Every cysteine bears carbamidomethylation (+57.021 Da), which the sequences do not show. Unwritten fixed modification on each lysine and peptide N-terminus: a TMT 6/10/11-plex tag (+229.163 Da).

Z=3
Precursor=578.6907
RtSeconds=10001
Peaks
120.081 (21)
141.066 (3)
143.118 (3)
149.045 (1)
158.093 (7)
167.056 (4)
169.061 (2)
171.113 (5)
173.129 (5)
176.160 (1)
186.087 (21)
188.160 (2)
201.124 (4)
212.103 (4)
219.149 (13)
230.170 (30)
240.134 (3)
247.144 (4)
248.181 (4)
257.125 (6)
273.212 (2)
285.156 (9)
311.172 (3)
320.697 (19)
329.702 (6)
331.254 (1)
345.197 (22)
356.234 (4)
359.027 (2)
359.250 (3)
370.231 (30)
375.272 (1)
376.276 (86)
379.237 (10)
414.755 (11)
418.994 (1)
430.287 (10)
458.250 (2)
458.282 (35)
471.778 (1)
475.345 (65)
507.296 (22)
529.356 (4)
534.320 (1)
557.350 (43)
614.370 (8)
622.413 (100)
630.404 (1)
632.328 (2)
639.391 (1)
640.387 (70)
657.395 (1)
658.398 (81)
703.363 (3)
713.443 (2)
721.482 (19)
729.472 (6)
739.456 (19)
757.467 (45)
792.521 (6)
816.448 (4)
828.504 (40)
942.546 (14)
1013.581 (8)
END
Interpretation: DIVTVANAVFVK
Confidence in the match: secure, 99%
Alternatives: none
Calculated monoisotopic mass: 1733.0493 Da | Precursor mass error: +0.6 ppm | Share of listed intensity explained: 83% | Bonds covered: 11 of 11 | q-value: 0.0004 | Protein: Glia-derived nexin (SERPINE2, P07093)
Labelled peaks: Imm-F (120.081), internal VA-CO (143.118), internal AN-CO (158.093), internal VA (171.113), internal VT-CO (173.129), internal AN (186.087), internal VT (201.124), internal VF-CO (219.149), cleaved tag (230.170), internal VF (247.144), internal ANA (257.125), internal VAN (285.156), b1 (345.197), y1-NH3 (359.250), y1 (376.276), a2 (430.287), b2 (458.282), y2 (475.345), a3 (529.356), b3 (557.350), y3 (622.413), a4 (630.404), b4-H2O (640.387), b4 (658.398), y4 (721.482), a5 (729.472), b5-H2O (739.456), b5 (757.467), y5 (792.521), b6 (828.504), b7 (942.546), b8 (1013.581)

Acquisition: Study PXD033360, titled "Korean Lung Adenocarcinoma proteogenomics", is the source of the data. The sample derives from Homo sapiens. Recorded for this sample: material: lung tissue; clinical group: never-smoker lung adenocarcinoma without EGFR or ALK alteration; extract: tryptic peptides, high-pH reversed-phase fraction, global proteome; fraction: 2. The protease here was trypsin. The mass spectrometer used was Q Exactive, with HCD as the fragmentation method.